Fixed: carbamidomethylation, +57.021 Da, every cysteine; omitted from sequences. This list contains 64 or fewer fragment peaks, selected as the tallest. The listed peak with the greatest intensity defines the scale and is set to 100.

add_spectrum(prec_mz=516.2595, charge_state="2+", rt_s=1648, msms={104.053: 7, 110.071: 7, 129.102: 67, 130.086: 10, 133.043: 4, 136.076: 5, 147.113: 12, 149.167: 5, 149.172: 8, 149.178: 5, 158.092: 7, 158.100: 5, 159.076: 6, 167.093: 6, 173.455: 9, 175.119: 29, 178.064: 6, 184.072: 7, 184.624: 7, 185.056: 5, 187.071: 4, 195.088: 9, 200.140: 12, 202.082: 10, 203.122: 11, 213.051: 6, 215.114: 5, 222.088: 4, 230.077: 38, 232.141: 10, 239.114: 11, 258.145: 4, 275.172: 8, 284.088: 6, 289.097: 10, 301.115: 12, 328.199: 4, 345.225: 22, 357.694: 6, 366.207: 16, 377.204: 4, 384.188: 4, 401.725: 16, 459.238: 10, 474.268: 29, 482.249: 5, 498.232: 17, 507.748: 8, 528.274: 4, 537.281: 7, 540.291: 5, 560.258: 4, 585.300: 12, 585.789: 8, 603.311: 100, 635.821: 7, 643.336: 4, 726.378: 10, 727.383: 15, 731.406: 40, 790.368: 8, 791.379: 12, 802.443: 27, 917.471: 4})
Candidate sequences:
- NDAKEELGR, secure, 99%
Modified residues: none
Chemical formula: C41H70N14O17
Bonds covered: 8 of 8
Peaks accounted for:
  175.119 y1
  232.141 y2
  345.225 y3
  474.268 y4
  603.311 y5
  731.406 y6
  366.207 y6²⁺
  802.443 y7
  401.725 y7²⁺
  917.471 y8
  459.238 y8²⁺
  230.077 b2
  301.115 b3
  158.092 y1-NH3
  215.114 y2-NH3
  328.199 y3-NH3
  585.300 y5-H2O
  357.694 y6-NH3²⁺
  213.051 b2-NH3
  284.088 b3-NH3
  202.082 a2
  507.748 precursor-NH3²⁺
  159.076 DA-CO internal
  187.071 DA internal
  200.140 AK internal
  258.145 KE internal

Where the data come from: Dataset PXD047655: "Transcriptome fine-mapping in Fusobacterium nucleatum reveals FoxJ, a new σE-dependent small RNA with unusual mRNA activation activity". Sample organism: Fusobacterium nucleatum subsp. nucleatum ATCC 23726. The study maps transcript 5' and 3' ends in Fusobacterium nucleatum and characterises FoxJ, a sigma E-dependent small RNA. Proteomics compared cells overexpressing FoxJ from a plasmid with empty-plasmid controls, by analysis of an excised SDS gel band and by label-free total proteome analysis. The sample: strain: ATCC 23726; material: cells; genome: NZ_CP028109.1. Proteins were proteolysed with trypsin. Instrument used: Orbitrap Fusion. Fragmentation used: HCD.